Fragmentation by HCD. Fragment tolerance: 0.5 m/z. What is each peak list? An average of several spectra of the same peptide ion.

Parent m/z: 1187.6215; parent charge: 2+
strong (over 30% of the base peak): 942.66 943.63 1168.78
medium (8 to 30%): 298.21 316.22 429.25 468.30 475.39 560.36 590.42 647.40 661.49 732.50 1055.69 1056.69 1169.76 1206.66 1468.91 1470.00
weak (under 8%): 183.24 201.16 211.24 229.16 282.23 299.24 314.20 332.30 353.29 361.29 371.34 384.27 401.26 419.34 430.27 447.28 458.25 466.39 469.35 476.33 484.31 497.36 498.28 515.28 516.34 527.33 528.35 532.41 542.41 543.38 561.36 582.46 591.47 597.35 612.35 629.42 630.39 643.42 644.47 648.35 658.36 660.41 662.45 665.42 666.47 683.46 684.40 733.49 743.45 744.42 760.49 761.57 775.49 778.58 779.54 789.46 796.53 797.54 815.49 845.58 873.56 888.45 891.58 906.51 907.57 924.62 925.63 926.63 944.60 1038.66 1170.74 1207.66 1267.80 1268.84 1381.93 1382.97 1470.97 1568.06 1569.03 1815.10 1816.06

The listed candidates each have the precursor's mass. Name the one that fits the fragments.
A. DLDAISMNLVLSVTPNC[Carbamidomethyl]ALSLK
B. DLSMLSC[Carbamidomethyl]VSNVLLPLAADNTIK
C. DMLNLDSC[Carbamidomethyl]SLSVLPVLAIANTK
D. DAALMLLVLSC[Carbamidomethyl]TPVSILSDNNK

B fits best. Matched b and y ions per candidate: 2 for A, 21 for B, 2 for C and 1 for D.

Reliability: 0.99
Matched peaks: y9 at 942.66, y9 isotope at 943.63, y11 at 1168.78, y10 at 1055.69, y11 isotope at 1169.76, y14 at 1468.91, y10 isotope at 1056.69, y14 isotope at 1470.00, y6 at 661.49, b3-H2O at 298.21, y4 at 475.39, y7 at 732.50, b11 at 1206.66, b3 at 316.22, b4-H2O at 429.25, b5 at 560.36, b6 at 647.40, y5 at 590.42, y9-NH3 at 925.63, b4 at 447.28, y12 at 1267.80, b11 isotope at 1207.66, a2 at 201.16, y9-H2O at 924.62, b6-H2O at 629.42, y12 isotope at 1268.84, y13 at 1381.93, b2 at 229.16, y6 isotope at 662.45, b6 isotope at 648.35, y15 at 1568.06, y17 isotope at 1816.06, b8 at 906.51, y13 isotope at 1382.97, y7 isotope at 733.49, y3 at 361.29, y15 isotope at 1569.03, y4 isotope at 476.33, y9-NH3 isotope at 926.63, a5 at 532.41, b2-H2O at 211.24, b5 isotope at 561.36, y10-NH3 at 1038.66, b5-H2O at 542.41, y8 at 845.58, b8 isotope at 907.57, y17 at 1815.10, y5 isotope at 591.47, a4 at 419.34, y6-H2O at 643.42, b8-H2O at 888.45, b7-H2O at 789.46, y4-NH3 at 458.25